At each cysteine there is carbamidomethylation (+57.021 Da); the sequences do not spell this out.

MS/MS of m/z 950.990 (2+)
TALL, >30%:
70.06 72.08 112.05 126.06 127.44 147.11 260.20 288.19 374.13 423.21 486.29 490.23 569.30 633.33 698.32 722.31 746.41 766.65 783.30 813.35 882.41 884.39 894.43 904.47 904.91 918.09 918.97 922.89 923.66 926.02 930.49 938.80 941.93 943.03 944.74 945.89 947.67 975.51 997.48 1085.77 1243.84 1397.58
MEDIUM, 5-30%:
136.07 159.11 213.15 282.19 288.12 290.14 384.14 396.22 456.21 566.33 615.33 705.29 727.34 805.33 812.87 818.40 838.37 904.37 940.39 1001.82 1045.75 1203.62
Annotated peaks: 147.11 [y1], 260.20 [y2], 633.33 [y5], 746.41 [y6], 904.47 [y8], 975.51 [y9], 1203.62 [y11], 894.43 [y17²⁺], 282.19 [b3], 569.30 [b6], 698.32 [b7], 813.35 [b8], 997.48 [b10], 615.33 [y5-H2O], 918.97 [parent-CH4SO²⁺], 288.12 [AES internal], 70.06 [imm(P)]
Best candidate: IPAESAEDLAASLPM(+15.99)EIK 0.99
Elemental formula: C82H137N19O30S | Calculated monoisotopic mass: 1899.9499 Da | Backbone bonds with an ion: 11 of 17 | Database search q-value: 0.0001 | Source protein: DUF2267 domain-containing protein (HFX_1777, I3R5H2) | Location: 37-54 | Order not fixed by the main ion series: P2-A3, E4-A6, A11-S12, P14-E16

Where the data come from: The biological source of the sample is Haloferax mediterranei ATCC 33500. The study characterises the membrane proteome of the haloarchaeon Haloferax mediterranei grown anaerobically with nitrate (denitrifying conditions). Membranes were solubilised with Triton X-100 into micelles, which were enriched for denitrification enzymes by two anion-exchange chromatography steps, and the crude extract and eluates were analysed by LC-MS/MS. The sample: strain: R-4 (ATCC 33500); material: membrane fraction (detergent micelles); genotype: wild type; treatment: anaerobic with 50 mM nitrate (denitrifying); time: 6 days anaerobic incubation; medium: 20% salt water with 0.5% yeast extract; extract: Triton X-100 solubilised membrane proteins; method: reversed-phase peptide LC, positive ESI QTOF, Auto MS/MS. Protease used: trypsin. The fragments were produced by CID.